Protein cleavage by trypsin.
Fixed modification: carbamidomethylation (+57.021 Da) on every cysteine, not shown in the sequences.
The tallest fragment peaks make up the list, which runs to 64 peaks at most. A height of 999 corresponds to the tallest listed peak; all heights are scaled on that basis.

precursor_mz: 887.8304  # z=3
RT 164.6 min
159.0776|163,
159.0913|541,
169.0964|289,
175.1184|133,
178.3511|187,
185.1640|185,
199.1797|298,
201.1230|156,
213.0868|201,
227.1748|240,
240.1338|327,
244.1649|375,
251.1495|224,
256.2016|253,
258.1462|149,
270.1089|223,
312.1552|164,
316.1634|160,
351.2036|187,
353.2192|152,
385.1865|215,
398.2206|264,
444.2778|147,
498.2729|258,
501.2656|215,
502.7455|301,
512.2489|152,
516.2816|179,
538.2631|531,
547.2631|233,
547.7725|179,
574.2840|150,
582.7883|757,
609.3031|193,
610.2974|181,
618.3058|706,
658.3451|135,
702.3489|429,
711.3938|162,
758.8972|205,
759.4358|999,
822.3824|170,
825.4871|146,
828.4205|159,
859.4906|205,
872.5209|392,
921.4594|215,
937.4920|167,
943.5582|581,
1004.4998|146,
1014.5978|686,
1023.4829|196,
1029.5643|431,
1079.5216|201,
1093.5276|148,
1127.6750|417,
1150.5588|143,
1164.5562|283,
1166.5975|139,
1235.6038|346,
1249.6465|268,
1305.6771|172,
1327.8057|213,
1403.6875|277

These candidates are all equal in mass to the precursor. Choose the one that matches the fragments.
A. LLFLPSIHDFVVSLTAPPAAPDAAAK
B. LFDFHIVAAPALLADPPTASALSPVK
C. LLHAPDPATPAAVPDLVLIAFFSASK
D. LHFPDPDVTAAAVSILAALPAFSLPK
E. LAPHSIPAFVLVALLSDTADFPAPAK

Candidate D: LHFPDPDVTAAAVSILAALPAFSLPK. Matches (b and y ions) = 1 for A, 0 for B, 1 for C, 19 for D and 0 for E.

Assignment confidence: 0.99
What each peak is:
169.0964,internal PA
199.1797,internal IL-CO
201.1230,internal VT
213.0868,internal PD
227.1748,internal IL
240.1338,internal AVS-H2O
244.1649,y2
251.1495,b2
258.1462,internal AVS
312.1552,internal PDV
316.1634,internal PAF
353.2192,internal AALP
398.2206,b3
444.2778,y4
502.7455,b9-H2O^2+
516.2816,internal PAFSL
538.2631,b10-H2O^2+
547.2631,b10^2+
582.7883,b11^2+
609.3031,b12-H2O^2+
610.2974,b5
618.3058,b12^2+
702.3489,b14-H2O^2+
758.8972,b15-H2O^2+
759.4358,y7
822.3824,b7
872.5209,y8
921.4594,b8
943.5582,y9
1004.4998,b9-H2O
1014.5978,y10
1093.5276,b10
1127.6750,y11
1164.5562,b11
1235.6038,b12
1327.8057,y13
1403.6875,b14-H2O